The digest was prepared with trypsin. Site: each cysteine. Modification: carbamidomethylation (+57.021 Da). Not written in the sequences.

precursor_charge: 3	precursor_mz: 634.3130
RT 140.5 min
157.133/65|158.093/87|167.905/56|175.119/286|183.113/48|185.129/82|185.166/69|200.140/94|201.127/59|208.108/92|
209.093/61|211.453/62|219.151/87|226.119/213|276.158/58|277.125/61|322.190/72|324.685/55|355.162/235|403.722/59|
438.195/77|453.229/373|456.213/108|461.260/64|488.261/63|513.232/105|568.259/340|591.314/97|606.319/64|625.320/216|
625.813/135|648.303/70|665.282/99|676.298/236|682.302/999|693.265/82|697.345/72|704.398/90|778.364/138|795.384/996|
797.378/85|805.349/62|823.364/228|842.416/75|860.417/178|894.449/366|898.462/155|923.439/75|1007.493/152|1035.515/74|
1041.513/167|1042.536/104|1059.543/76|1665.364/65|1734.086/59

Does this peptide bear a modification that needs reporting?
Nope.

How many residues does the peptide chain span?
Its length is 16 residues.

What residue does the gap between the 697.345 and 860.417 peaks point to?
It works out to 163.072, which fits tyrosine (Y) (residue mass 163.063).

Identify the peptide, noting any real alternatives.
LAPQETGYFVLNDMFR
Match confidence: high, 99%
Alternative assignments: none

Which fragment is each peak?
157.133 = a2, 158.093 = y1-NH3, 175.119 = y1, 185.129 = b2, 226.119 = internal PQ, 322.190 = y2, 355.162 = internal PQE, 453.229 = y3, 456.213 = internal PQET, 513.232 = internal PQETG, 568.259 = y4, 665.282 = y5-NH3, 676.298 = internal PQETGY, 682.302 = y5, 697.345 = b7, 778.364 = y6-NH3, 795.384 = y6, 842.416 = b8-H2O, 860.417 = b8, 894.449 = y7, 1007.493 = b9, 1041.513 = y8

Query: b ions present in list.
b2, b7, b8 and b9.